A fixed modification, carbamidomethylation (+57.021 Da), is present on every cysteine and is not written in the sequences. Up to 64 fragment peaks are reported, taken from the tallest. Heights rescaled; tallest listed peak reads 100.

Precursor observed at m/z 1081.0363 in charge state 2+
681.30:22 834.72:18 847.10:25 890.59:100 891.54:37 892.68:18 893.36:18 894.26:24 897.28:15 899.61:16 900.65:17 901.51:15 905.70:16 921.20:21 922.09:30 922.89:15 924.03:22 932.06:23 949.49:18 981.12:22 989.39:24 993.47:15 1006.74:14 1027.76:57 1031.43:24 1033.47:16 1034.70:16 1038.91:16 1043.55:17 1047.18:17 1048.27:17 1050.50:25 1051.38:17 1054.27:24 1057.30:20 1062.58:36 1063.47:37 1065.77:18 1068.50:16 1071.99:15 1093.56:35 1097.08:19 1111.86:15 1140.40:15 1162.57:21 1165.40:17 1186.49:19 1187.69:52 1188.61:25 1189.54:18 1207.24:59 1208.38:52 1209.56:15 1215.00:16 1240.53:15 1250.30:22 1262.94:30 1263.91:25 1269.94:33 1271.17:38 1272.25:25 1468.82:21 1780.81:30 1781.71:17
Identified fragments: 681.30 is y5 | 893.36 is y7 | 924.03 is y15^2 | 981.12 is y16^2 | 989.39 is y8-NH3 | 1050.50 is b9-H2O | 1051.38 is b9-H2O isotope | 1068.50 is b9 | 1071.99 is precursor-H2O^2 | 1093.56 is y9 | 1468.82 is y12
Hits:
  EANIHQFIDSLPDKYNTR 90%
Formula: C95H145N27O31; Error: -0.9 ppm; Explained intensity: 15%; Backbone bonds with an ion: 6 of 17; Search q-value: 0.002; Stretches of unproven order: E1-A2, I4-Q6, F7-D9, S10-L11, P12-D13, K14-R18

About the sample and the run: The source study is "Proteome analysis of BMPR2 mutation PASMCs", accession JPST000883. Organism: Mus musculus. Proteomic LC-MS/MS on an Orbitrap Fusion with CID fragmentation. Experimental condition: material: pulmonary artery smooth muscle cells; treatment: hypoxia. Proteins were subjected to digestion with trypsin. Spectrometer: Orbitrap Fusion ETD. The fragment scans are low resolution (about ±0.5 m/z).